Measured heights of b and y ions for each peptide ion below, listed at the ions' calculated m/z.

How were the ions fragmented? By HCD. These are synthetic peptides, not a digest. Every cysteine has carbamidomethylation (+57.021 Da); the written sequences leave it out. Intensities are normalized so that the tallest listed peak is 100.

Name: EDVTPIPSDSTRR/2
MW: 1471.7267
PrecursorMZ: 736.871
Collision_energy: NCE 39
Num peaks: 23
175.119 58 y1
245.077 100 b2
331.220 3 y2
344.145 27 b3
361.183 2 y6^2
409.709 78 y7^2
432.268 2 y3
445.193 14 b4
466.251 6 y8^2
514.778 44 y9^2
519.300 26 y4
542.246 7 b5
565.302 15 y10^2
614.836 20 y11^2
634.327 2 y5
655.330 1 b6
672.349 5 y12^2
721.359 3 y6
818.411 32 y7
931.496 3 y8
1028.548 16 y9
1129.596 2 y10
1298.622 2 b12

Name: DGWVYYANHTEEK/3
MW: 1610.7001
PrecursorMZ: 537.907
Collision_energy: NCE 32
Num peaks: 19
147.113 34 y1
173.056 19 b2
276.155 29 y2
322.156 4 y5^2
359.135 60 b3
379.177 8 y6^2
405.198 7 y3
414.696 18 y7^2
458.203 8 b4
496.228 84 y8^2
506.246 25 y4
577.759 100 y9^2
627.293 47 y10^2
643.305 22 y5
720.333 3 y11^2
757.348 31 y6
828.385 76 y7
991.448 70 y8
1154.511 20 y9

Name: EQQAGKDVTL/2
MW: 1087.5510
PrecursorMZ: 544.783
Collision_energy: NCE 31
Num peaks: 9
132.102 82 y1
233.150 100 y2
258.108 47 b2
575.340 9 y5
632.361 57 y6
703.398 70 y7
757.348 15 b7
831.457 35 y8
856.416 23 b8

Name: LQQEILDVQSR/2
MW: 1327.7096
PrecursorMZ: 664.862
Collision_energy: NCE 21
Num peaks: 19
175.119 3 y1
242.150 75 b2
262.151 11 y2
370.208 21 b3
390.210 19 y3
489.278 15 y4
499.251 24 b4
544.291 43 y9^2
604.305 44 y5
608.320 18 y10^2
612.335 28 b5
717.389 68 y6
725.419 17 b6
830.473 33 y7
840.446 8 b7
939.515 8 b8
959.516 36 y8
1067.573 4 b9
1087.574 100 y9

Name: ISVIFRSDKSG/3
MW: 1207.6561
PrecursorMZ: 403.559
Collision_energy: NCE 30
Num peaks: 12
163.071 44 y2
201.123 28 b2
291.166 11 y3
300.192 11 b3
398.701 14 y7^2
406.193 1 y4
455.243 78 y8^2
504.777 49 y9^2
548.293 100 y10^2
649.326 15 y6
796.395 74 y7
909.479 84 y8

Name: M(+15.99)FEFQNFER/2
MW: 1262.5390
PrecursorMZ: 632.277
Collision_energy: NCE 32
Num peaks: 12
175.119 24 y1
295.111 50 b2
304.162 11 y2
420.704 1 y6^2
424.154 42 b3
451.230 14 y3
565.273 39 y4
571.222 3 b4
693.331 42 y5
840.400 100 y6
969.442 81 y7
1116.511 20 y8

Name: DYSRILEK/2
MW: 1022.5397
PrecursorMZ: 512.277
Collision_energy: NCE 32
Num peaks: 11
147.113 62 y1
276.155 22 y2
279.098 11 b2
373.232 5 y6^2
389.239 8 y3
454.764 54 y7^2
522.231 24 b4
635.315 32 b5
745.457 49 y6
748.399 57 b6
877.441 100 b7

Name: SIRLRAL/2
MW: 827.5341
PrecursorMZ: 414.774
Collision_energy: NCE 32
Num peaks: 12
132.102 54 y1
201.123 40 b2
203.139 31 y2
313.708 83 b5^2
314.716 17 y5^2
349.227 17 b6^2
357.224 37 b3
359.240 37 y3
371.258 11 y6^2
470.309 11 b4
472.324 100 y4
628.425 6 y5

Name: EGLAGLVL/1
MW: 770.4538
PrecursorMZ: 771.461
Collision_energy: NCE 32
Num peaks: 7
187.071 24 b2
231.170 39 y2
300.155 59 b3
371.193 26 b4
428.214 72 b5
541.298 100 b6
640.366 31 b7

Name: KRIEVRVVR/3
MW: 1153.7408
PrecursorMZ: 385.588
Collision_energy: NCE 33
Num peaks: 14
175.119 24 y1
265.182 2 y4^2
274.187 10 y2
285.203 7 b2
314.716 100 y5^2
373.256 22 y3
379.238 3 y6^2
391.753 9 b6^2
398.287 2 b3
435.780 22 y7^2
441.288 3 b7^2
490.822 4 b8^2
527.330 28 b4
626.398 4 b5

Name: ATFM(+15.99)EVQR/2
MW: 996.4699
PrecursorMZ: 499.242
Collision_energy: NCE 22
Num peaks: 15
173.092 17 b2
175.119 10 y1
303.178 9 y2
320.160 2 b3
339.666 3 y5^2
402.246 8 y3
413.200 100 y6^2
463.724 25 y7^2
531.289 20 y4
596.238 3 b5
678.324 27 y5
695.307 3 b6
823.365 3 b7
825.392 38 y6
926.440 2 y7